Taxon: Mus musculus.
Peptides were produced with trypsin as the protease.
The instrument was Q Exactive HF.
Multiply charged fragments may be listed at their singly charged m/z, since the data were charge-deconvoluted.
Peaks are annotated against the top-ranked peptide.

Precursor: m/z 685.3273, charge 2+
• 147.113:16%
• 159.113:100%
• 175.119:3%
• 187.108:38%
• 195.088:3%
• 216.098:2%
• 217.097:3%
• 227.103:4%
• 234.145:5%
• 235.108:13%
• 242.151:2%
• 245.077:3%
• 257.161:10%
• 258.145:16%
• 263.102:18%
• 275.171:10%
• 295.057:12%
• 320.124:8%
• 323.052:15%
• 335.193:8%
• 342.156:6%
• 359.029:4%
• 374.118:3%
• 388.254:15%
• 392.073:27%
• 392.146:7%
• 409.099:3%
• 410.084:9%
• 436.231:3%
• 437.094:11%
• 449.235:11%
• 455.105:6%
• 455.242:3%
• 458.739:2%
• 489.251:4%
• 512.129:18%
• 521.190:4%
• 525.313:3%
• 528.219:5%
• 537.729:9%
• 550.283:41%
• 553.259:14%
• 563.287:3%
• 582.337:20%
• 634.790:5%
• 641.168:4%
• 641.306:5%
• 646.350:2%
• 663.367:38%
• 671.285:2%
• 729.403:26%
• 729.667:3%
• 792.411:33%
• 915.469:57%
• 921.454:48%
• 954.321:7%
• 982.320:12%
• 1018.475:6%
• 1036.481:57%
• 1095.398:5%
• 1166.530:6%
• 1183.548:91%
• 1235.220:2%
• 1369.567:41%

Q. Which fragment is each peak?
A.
- y1+, 147.113
- y2+, 234.145
- y3+, 335.193
- y4+, 449.235
- y5+, 550.283
- y6+, 663.367
- y7+, 792.411
- y8+, 921.454
- y9+, 1036.481
- y10+, 1183.548
- b2+, 187.108
- y9-H2O+, 1018.475
- y10-NH3+, 1166.530
- a2+, 159.113
- TN internal, 216.098
- FD-CO internal, 235.108
- DE internal, 245.077
- FD internal, 263.102
- DEE internal, 374.118
- FDE internal, 392.146
- FDEE internal, 521.190

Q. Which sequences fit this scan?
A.
#1 SVFDEELTNTSK | 0.99